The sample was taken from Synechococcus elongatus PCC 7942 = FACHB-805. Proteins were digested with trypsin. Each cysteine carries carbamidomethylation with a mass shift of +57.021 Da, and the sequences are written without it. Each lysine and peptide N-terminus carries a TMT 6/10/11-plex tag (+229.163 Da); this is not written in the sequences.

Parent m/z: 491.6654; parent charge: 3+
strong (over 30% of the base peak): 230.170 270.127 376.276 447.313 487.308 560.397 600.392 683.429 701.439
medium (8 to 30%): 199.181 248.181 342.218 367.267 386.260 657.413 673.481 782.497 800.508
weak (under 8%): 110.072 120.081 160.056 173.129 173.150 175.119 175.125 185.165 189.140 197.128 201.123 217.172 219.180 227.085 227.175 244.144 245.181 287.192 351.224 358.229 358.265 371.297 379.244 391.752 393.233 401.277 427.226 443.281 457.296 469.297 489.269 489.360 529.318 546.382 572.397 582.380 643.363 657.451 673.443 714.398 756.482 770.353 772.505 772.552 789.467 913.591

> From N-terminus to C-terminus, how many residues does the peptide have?
10 residues long.

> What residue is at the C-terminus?
Lysine (K).

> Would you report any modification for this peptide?
No.

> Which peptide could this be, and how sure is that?
* GVTITVLLAK 99%

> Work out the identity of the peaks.
173.129 = int(VT-CO) | 199.181 = int(LL-CO) | 201.123 = int(VT) | 227.175 = int(LL) | 230.170 = tag ion | 287.192 = b1+ | 358.265 = a2+ | 376.276 = y1+ | 386.260 = b2+ | 447.313 = y2+ | 469.297 = b3-H2O+ | 487.308 = b3+ | 560.397 = y3+ | 572.397 = a4+ | 582.380 = b4-H2O+ | 600.392 = b4+ | 673.443 = a5+ | 673.481 = y4+ | 683.429 = b5-H2O+ | 701.439 = b5+ | 772.552 = y5+ | 782.497 = b6-H2O+ | 800.508 = b6+ | 913.591 = b7+

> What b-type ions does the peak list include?
b1, b2, b3, b4, b5, b6 and b7.

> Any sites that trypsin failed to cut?
No missed cleavages.

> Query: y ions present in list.
y1, y2, y3, y4 and y5.

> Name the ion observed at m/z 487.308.
What appears at m/z 487.308 is b3+, namely the first 3 residues (GVT), charge 1+.